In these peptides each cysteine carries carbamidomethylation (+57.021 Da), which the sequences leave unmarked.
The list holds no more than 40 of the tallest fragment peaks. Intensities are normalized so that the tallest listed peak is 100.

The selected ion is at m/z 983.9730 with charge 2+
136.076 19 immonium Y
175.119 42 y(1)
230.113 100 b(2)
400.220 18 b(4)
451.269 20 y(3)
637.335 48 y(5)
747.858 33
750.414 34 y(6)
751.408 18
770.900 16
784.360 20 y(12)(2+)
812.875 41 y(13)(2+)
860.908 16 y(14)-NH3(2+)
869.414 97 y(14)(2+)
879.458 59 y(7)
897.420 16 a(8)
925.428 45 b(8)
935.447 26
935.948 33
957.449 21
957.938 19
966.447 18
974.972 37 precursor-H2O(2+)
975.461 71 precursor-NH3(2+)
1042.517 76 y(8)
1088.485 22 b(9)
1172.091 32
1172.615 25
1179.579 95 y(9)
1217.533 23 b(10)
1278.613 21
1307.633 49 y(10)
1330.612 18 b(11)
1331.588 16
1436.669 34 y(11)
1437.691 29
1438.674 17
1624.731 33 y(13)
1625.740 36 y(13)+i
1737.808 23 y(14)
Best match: TQLGMEQHYELGEYIR - 0.99
Modified residues: none
Formula: C86H131N23O28S
Precursor mass error: +3.0 ppm
Intensity explained: 77%
Order not fixed by the main ion series: T1-Q2, G12-E13, Y14-I15

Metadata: Sample from Homo sapiens. Conditions of this sample: material: FFPE prostate tissue; extract: whole cell protein extract; method: super-SILAC spike-in, SAX fractionation, Q Exactive. Frag. method: HCD.